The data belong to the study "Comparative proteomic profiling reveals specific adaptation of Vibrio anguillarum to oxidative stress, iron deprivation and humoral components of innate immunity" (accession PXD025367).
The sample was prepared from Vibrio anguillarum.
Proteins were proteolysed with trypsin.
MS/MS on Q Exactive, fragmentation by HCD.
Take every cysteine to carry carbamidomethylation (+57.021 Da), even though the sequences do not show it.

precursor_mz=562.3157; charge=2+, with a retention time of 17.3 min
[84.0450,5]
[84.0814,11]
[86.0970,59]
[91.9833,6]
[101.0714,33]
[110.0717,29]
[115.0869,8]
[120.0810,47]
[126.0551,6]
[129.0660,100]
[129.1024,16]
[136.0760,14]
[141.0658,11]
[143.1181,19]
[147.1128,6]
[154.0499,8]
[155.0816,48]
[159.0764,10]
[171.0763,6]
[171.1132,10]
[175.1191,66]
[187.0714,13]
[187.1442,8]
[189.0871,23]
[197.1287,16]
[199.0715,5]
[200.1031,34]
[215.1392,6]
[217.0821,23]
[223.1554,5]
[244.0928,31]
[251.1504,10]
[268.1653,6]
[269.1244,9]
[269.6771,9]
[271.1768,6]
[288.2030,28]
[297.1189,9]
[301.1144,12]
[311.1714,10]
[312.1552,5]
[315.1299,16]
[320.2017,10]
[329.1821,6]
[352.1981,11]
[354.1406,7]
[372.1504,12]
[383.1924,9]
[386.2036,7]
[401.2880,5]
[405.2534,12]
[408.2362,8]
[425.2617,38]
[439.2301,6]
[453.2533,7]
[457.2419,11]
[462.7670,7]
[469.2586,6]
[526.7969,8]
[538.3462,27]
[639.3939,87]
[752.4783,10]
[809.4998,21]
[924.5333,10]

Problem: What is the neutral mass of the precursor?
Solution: M = (m/z − 1.00728) × 2 = 1122.617 Da.

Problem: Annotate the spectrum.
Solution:
mz,ion
175.1191,y1
288.2030,y2
425.2617,y3
538.3462,y4
639.3939,y5
320.2017,y5++
752.4783,y6
809.4998,y7
405.2534,y7++
924.5333,y8
462.7670,y8++
526.7969,y10++
129.0660,b2
200.1031,b3
315.1299,b4
372.1504,b5
271.1768,y2-NH3
408.2362,y3-NH3
297.1189,b4-H2O
354.1406,b5-H2O
101.0714,a2
143.1181,int(GI-CO)
159.0764,int(AD-CO)
171.1132,int(GI)
187.0714,int(AD)
187.1442,int(IT-CO)
197.1287,int(IT-H2O)
215.1392,int(IT)
223.1554,int(IH-CO)
244.0928,int(GAD)
251.1504,int(IH)
301.1144,int(GADG)
352.1981,int(TIH)
86.0970,imm L/I
110.0717,imm H

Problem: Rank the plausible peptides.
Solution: AGADGITIHLR (prob. 99%)

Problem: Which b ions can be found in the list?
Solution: b2, b3, b4 and b5.

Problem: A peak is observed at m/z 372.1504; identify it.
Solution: Ion: b5. m/z: 372.1504. Corresponds to the first 5 residues (AGADG), charge 1+.